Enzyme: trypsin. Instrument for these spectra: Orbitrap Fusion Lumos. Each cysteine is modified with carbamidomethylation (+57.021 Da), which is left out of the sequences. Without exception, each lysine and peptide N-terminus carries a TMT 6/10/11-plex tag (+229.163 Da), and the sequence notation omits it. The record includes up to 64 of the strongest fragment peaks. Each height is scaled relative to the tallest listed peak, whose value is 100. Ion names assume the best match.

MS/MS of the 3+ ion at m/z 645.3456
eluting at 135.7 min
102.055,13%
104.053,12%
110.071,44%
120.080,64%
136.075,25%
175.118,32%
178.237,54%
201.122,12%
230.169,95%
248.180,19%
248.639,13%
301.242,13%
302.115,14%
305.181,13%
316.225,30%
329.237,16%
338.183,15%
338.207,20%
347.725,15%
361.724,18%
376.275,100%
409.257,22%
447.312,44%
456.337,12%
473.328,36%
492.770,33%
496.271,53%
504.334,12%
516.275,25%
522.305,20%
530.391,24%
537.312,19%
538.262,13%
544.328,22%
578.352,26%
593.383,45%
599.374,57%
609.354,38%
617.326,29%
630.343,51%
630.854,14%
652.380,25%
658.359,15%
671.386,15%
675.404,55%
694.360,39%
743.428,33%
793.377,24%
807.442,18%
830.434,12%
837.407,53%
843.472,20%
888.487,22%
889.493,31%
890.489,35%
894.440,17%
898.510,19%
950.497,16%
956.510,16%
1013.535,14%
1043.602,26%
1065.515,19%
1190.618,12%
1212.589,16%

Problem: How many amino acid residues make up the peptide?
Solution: Number of residues: 14.

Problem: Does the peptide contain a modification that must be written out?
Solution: No.

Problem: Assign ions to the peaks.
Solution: 175.118 y1 +R | 338.183 y2 +Y | 538.262 y4 +AE | 837.407 y7 +GLE | 950.497 y8 +L | 1065.515 y9 +D | 1212.589 y10 +F | 496.271 b2 +EH | 248.639 b2(2+) | 609.354 b3 +L | 305.181 b3(2+) | 361.724 b4(2+) +L | 492.770 b6(2+) +FD | 102.055 imm E | 110.071 imm H | 120.080 imm F | 136.075 imm Y | 230.169 tag ion

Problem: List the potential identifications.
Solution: EHLLFDLGLEAEYR
Confidence in the match: confident, 99%

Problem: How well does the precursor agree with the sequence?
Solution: Since the calculated m/z is 645.3455, the error works out to +0.1 ppm.

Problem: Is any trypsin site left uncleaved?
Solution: It has none.

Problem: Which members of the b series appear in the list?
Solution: b2, b3, b4 and b6.

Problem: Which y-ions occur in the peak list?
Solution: y1, y2, y4, y7, y8, y9 and y10.